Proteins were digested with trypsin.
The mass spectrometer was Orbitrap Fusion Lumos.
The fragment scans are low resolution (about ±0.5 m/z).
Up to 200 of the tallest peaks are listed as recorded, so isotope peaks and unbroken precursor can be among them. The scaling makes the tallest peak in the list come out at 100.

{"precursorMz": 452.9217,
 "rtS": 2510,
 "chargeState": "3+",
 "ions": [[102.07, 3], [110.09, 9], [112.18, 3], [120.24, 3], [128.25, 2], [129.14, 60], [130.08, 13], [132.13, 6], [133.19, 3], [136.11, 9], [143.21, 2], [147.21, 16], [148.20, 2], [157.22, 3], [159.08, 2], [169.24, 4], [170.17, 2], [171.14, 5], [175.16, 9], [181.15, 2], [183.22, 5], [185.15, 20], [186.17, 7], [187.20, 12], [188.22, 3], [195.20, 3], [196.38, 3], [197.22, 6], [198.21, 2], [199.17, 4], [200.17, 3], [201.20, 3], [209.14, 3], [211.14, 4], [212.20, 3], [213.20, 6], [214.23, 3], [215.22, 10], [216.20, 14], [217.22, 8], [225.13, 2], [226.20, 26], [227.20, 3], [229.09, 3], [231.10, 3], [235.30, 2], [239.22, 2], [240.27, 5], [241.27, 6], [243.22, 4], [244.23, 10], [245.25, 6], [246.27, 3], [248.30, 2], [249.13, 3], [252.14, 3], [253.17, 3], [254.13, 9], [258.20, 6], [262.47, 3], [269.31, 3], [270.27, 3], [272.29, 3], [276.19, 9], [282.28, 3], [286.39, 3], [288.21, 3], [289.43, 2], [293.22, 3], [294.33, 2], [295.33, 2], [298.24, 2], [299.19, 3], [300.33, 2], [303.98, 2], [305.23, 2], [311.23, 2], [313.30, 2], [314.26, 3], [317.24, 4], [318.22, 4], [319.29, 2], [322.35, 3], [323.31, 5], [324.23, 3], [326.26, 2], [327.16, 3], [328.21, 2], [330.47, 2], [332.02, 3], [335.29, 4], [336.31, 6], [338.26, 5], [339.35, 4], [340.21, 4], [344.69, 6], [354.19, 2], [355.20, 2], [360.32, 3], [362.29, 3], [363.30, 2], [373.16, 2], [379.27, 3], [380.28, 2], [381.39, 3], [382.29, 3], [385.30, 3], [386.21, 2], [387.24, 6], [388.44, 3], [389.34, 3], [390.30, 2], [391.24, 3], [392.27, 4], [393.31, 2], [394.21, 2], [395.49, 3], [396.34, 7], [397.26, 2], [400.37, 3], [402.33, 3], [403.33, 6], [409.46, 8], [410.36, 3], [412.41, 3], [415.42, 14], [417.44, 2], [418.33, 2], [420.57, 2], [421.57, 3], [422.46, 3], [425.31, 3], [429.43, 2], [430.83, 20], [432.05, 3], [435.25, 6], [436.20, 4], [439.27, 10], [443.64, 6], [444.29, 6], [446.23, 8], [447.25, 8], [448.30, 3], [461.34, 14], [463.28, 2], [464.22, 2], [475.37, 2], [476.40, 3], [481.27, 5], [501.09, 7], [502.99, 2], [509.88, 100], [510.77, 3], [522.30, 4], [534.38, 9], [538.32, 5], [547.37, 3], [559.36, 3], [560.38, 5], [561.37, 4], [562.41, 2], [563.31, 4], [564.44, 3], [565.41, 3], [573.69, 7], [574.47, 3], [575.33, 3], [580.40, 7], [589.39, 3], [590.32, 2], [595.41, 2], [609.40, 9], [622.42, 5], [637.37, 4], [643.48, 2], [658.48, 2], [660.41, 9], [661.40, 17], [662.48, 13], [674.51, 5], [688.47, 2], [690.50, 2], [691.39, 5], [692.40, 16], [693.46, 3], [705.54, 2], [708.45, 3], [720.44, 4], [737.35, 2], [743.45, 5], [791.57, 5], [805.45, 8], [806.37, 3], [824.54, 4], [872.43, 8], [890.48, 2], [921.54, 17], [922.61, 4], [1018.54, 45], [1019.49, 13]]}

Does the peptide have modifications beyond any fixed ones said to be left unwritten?
No, none to report.

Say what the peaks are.
147.21 (y1); 276.19 (y2); 439.27 (y3); 538.32 (y4); 609.40 (y5); 921.54 (y8); 461.34 (y8²⁺); 1018.54 (y9); 509.88 (y9²⁺); 415.42 (y11³⁺); 211.14 (b2); 129.14 (y1-H2O); 136.11 (Y immonium); 922.61 (y8 13C); 1019.49 (y9 13C)

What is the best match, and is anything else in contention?
IPKPPSQAVYEK - 99%

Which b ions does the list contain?
b2.

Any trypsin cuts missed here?
There are none.

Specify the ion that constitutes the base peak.
It is y9²⁺ at m/z 509.88: the last 9 residues (PPSQAVYEK), charge 2+.